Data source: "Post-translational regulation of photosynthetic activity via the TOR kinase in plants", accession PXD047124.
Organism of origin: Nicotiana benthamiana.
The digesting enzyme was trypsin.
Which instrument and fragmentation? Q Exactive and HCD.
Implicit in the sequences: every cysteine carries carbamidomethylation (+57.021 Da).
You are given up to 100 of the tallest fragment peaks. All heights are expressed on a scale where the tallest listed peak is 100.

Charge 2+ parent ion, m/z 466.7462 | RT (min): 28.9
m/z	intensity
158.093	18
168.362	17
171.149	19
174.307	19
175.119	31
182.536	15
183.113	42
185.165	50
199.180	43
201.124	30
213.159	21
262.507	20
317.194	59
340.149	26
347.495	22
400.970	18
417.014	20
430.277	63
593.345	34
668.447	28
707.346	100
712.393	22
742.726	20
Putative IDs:
1) (pyro)-QVEYLAAR - 98%
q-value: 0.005; Observed mass: 931.478 Da; Residues whose order the peaks leave open: Q1-E3
Ion assignments: y1-NH3+ at 158.093; y1+ at 175.119; a2+ at 183.113; y3+ at 317.194; b3+ at 340.149; y4+ at 430.277; y5+ at 593.345